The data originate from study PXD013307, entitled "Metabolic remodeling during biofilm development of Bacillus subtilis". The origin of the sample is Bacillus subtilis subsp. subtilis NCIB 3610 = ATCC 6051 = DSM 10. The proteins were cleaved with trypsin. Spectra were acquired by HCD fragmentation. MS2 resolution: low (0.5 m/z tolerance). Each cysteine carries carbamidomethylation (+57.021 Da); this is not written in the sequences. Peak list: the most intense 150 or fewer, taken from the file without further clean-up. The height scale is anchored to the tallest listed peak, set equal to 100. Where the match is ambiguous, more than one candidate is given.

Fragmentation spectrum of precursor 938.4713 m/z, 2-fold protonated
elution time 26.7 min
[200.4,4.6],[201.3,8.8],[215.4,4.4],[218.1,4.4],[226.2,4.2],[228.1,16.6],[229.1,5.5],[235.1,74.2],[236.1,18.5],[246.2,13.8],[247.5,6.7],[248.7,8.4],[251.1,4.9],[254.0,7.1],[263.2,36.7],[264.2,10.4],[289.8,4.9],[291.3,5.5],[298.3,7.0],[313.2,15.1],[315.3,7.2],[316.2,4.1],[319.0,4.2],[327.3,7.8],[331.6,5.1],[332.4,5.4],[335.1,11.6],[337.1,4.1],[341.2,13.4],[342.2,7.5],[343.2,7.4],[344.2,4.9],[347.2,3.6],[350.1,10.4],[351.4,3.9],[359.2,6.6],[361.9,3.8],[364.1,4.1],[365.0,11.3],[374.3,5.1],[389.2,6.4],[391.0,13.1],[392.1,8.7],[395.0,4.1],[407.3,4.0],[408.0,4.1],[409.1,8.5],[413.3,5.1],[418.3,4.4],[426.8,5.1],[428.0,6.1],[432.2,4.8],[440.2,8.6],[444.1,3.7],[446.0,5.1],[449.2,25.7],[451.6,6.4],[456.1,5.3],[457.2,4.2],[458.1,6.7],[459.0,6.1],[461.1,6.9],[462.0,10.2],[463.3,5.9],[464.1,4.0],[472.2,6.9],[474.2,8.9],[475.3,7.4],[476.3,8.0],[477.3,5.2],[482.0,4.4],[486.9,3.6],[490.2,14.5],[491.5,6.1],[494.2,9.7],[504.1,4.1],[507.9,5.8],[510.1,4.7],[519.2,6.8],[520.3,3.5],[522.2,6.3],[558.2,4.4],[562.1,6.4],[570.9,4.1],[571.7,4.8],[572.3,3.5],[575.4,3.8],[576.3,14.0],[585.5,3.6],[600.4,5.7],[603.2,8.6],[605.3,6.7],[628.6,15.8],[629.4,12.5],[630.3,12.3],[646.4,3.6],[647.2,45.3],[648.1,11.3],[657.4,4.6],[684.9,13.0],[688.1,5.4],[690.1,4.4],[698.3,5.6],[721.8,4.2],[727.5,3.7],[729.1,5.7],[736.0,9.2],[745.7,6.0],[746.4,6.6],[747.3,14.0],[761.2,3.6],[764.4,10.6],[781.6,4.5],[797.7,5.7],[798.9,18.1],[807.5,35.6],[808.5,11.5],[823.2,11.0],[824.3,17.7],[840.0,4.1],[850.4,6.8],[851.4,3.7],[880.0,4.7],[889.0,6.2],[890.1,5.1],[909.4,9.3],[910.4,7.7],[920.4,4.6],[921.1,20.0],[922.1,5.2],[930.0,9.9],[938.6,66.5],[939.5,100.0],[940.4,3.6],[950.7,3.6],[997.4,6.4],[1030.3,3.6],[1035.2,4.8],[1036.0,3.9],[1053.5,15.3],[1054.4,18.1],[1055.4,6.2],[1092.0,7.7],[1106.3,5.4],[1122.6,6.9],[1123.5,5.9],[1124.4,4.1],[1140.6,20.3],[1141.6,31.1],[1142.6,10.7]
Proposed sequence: VYSGTLDSGSYVK[Butyryl]NSTK
Confidence: 0.85
Could also be: none
Explained intensity: 25%
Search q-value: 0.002
Source protein: Elongation factor G (fusA, P80868)
Observed mass: 1874.928 Da
Order taken from the database: L6-D7, G9-S10, S15-K17
Fragment matches:
235.1 a2
263.2 b2
335.1 y3
350.1 b3
389.2 b4-H2O
407.3 b4
432.2 y4-NH3
449.2 y4
490.2 b5-H2O
647.2 y5
648.1 y5+i
684.9 y12^2
746.4 y6
807.5 y15^2
889.0 y16^2
909.4 y7
1053.5 y9
1122.6 y10-H2O
1140.6 y10